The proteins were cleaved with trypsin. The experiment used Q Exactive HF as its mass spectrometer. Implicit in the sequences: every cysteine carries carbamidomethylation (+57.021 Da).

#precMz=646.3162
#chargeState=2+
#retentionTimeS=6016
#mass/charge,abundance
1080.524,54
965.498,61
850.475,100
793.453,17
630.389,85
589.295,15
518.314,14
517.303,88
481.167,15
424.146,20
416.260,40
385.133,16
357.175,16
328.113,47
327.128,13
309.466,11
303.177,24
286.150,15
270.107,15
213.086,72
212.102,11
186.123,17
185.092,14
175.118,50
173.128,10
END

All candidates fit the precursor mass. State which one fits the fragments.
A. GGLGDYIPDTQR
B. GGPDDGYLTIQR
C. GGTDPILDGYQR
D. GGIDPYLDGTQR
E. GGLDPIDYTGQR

Answer: B
A count of matched b and y ions gives 3 for A, 12 for B, 3 for C, 3 for D and 3 for E.

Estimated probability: 99%
Ion assignments: y7+ = 850.475 | y4+ = 517.303 | y5+ = 630.389 | PD internal = 213.086 | y8+ = 965.498 | y9+ = 1080.524 | y1+ = 175.118 | PDD internal = 328.113 | y3+ = 416.260 | y2+ = 303.177 | b5-H2O+ = 424.146 | y6+ = 793.453 | GPDD internal = 385.133 | GPD internal = 270.107 | b6-H2O+ = 481.167 | y2-NH3+ = 286.150 | y10++ = 589.295 | PD-CO internal = 185.092 | b4+ = 327.128 | b3+ = 212.102